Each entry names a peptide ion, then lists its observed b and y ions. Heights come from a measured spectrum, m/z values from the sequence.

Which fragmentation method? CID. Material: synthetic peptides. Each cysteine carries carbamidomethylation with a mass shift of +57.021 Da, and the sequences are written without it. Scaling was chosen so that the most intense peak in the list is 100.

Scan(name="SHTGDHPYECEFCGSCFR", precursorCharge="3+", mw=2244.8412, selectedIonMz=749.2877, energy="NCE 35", mass=[225.098, 285.129, 318.130, 322.187, 326.146, 366.657, 383.167, 393.655, 448.188, 467.189, 482.218, 498.194, 512.710, 569.250, 592.725, 611.726, 626.271, 635.253, 657.246, 676.247, 730.780, 732.306, 757.779, 786.302, 806.305, 810.796, 839.306, 874.834, 882.823, 895.369, 932.348, 933.371, 960.859, 962.838, 1011.382, 1024.412, 1036.372, 1062.413, 1079.912, 1184.443, 1222.444, 1313.485, 1351.486, 1460.554, 1514.550, 1611.603], relInt=[9.15, 0.17, 0.56, 3.14, 2.39, 0.81, 0.27, 5.42, 3.00, 7.42, 8.36, 3.17, 7.51, 11.53, 10.28, 11.83, 48.71, 34.62, 35.18, 4.03, 34.16, 16.69, 2.14, 52.34, 79.64, 29.32, 7.51, 12.70, 8.26, 6.14, 2.03, 36.16, 66.70, 3.89, 100.00, 6.74, 5.08, 9.52, 0.89, 1.99, 11.41, 4.06, 5.26, 2.21, 1.14, 2.40], ann=["b2", "y4 2+", "b6 2+", "y2", "b3", "b7 2+", "b4", "y6 2+", "b8 2+", "y7 2+", "y3", "b5", "b9 2+", "y4", "b10 2+", "y9 2+", "y5", "b6", "b11 2+", "y10 2+", "b12 2+", "b7", "y11 2+", "y6", "y12 2+", "b13 2+", "b14 2+", "y13 2+", "b15 2+", "b8", "y14 2+", "y7", "y15 2+", "b16 2+", "y16 2+", "b9", "b17 2+", "y8", "y17 2+", "b10", "y9", "b11", "y10", "b12", "y11", "y12"])

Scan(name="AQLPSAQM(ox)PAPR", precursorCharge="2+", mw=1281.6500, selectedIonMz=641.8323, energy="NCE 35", mass=[200.103, 272.172, 313.187, 343.209, 358.181, 410.240, 437.216, 440.262, 485.742, 497.272, 542.284, 568.309, 587.297, 606.314, 696.367, 715.356, 786.393, 843.403, 873.425, 940.456, 970.477, 1011.493, 1083.562, 1108.546], relInt=[11.60, 4.15, 20.74, 0.35, 0.04, 0.61, 0.59, 13.76, 99.71, 0.74, 62.65, 4.84, 6.16, 1.07, 3.64, 7.95, 3.04, 9.01, 4.36, 0.40, 100.00, 4.78, 10.61, 0.32], ann=["b2", "y2", "b3", "y3", "y6 2+", "b4", "y8 2+", "y4", "y9 2+", "b5", "y10 2+", "b6", "y5", "y11 2+", "b7", "y6", "y7", "b8", "y8", "b9", "y9", "b10", "y10", "b11"])

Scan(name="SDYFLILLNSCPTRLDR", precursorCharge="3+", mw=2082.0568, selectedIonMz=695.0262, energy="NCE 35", mass=[202.119, 203.066, 280.169, 290.146, 330.693, 366.130, 379.219, 403.230, 459.235, 502.751, 513.198, 559.772, 616.314, 626.282, 660.379, 672.856, 729.398, 739.366, 757.432, 785.940, 840.924, 852.450, 859.475, 897.466, 917.462, 941.006, 954.980, 965.534, 998.520, 1004.494, 1079.577, 1118.537, 1166.609, 1231.621, 1326.640, 1344.705, 1423.693, 1524.740], relInt=[0.05, 1.08, 0.51, 0.15, 0.34, 9.97, 7.48, 0.69, 34.01, 13.12, 8.91, 38.11, 77.34, 23.08, 1.16, 95.02, 100.00, 19.85, 1.44, 76.90, 1.34, 20.67, 61.38, 1.44, 0.72, 60.79, 0.47, 18.04, 2.28, 0.47, 2.37, 0.12, 6.93, 0.21, 0.77, 0.09, 0.11, 0.24], ann=["y3 2+", "b2", "y4 2+", "y2", "y5 2+", "b3", "y6 2+", "y3", "y7 2+", "y8 2+", "b4", "y9 2+", "y10 2+", "b5", "y5", "y11 2+", "y12 2+", "b6", "y6", "y13 2+", "b14 2+", "b7", "y14 2+", "b15 2+", "y7", "y15 2+", "b16 2+", "b8", "y16 2+", "y8", "b9", "y9", "b10", "y10", "b11", "y11", "b12", "b13"])

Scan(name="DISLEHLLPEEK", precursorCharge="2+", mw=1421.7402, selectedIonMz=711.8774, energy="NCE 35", mass=[229.118, 276.155, 316.150, 348.172, 405.198, 429.234, 433.243, 461.256, 497.764, 502.251, 509.782, 554.306, 558.277, 574.303, 597.822, 615.335, 638.825, 654.364, 695.336, 728.419, 808.420, 865.478, 921.504, 994.520, 1018.557, 1107.604, 1147.599, 1194.636, 1276.642], relInt=[2.31, 13.35, 2.78, 0.19, 1.31, 1.04, 2.54, 0.29, 2.28, 94.34, 0.56, 4.84, 2.96, 0.17, 46.17, 26.12, 0.72, 30.59, 14.49, 14.47, 38.04, 35.47, 100.00, 21.95, 1.26, 5.18, 24.57, 11.09, 8.46], ann=["b2", "y2", "b3", "b6 2+", "y3", "b4", "y7 2+", "b8 2+", "y8 2+", "y4", "b9 2+", "y9 2+", "b5", "b10 2+", "y10 2+", "y5", "b11 2+", "y11 2+", "b6", "y6", "b7", "y7", "b8", "y8", "b9", "y9", "b10", "y10", "b11"])

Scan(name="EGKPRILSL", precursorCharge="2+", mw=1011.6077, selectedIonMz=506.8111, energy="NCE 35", mass=[187.071, 219.134, 301.205, 315.166, 332.218, 341.206, 397.748, 412.219, 413.779, 441.264, 442.290, 445.302, 568.320, 601.403, 681.404, 698.456, 794.488, 826.551, 881.520, 883.572], relInt=[0.92, 25.12, 0.17, 2.93, 4.59, 4.63, 5.71, 1.64, 19.01, 45.87, 41.31, 2.82, 2.63, 3.25, 3.03, 100.00, 10.36, 0.86, 3.67, 1.03], ann=["b2", "y2", "y5 2+", "b3", "y3", "b6 2+", "b7 2+", "b4", "y7 2+", "b8 2+", "y8 2+", "y4", "b5", "y5", "b6", "y6", "b7", "y7", "b8", "y8"])

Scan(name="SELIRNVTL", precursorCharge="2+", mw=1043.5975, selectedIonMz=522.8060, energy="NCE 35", mass=[217.082, 233.150, 300.179, 330.166, 332.218, 357.201, 358.227, 406.735, 414.769, 443.250, 446.261, 457.259, 479.290, 599.351, 602.362, 713.394, 715.446, 812.462, 828.530, 913.510], relInt=[13.57, 35.01, 0.08, 13.16, 0.86, 0.35, 0.20, 7.87, 14.82, 34.38, 3.62, 100.00, 0.38, 8.22, 22.96, 1.94, 15.97, 64.79, 23.35, 19.89], ann=["b2", "y2", "b5 2+", "b3", "y3", "b6 2+", "y6 2+", "b7 2+", "y7 2+", "b4", "y4", "b8 2+", "y8 2+", "b5", "y5", "b6", "y6", "b7", "y7", "b8"])